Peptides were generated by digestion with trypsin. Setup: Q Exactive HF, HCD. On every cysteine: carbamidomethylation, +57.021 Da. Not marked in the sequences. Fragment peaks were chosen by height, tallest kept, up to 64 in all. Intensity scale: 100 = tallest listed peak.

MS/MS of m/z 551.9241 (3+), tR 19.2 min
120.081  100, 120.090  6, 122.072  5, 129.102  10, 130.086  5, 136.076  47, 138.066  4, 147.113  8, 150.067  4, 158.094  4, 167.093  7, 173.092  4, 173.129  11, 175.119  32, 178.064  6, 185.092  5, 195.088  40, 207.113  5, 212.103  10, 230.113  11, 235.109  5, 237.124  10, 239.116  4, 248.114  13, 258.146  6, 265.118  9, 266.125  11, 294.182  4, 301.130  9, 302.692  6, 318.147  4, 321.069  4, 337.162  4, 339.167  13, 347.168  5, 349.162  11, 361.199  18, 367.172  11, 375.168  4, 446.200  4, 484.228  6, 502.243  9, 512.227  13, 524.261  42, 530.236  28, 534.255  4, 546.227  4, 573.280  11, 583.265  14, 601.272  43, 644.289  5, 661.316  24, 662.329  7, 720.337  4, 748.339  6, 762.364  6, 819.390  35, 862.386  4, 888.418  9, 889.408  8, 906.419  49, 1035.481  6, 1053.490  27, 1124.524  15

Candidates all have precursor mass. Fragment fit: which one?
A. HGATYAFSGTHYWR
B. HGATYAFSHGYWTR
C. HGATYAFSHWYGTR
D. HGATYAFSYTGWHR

HGATYAFSGTHYWR (A). The number of matched b and y ions is 15 for A, 12 for B, 12 for C and 12 for D.

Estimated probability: 99%
Matched peaks:
immonium F: 120.081
y7: 906.419
immonium Y: 136.076
b6: 601.272
y3: 524.261
b2: 195.088
y6: 819.390
y1: 175.119
b5: 530.236
y8: 1053.490
y4: 661.316
y2: 361.199
y9: 1124.524
b6-18: 583.265
b5-18: 512.227
b3-18: 248.114
b3: 266.125
b4-18: 349.162
internal GAT: 230.113
a6: 573.280
b4: 367.172
internal GAT-18: 212.103
internal TY-28: 237.124
y7-18: 888.418
internal HY: 301.130
internal TY: 265.118
a5: 502.243
a2: 167.093
b7: 748.339
y5: 762.364
y8-18: 1035.481
internal YA: 235.109
internal YA-28: 207.113
y1-17: 158.094
internal AT: 173.092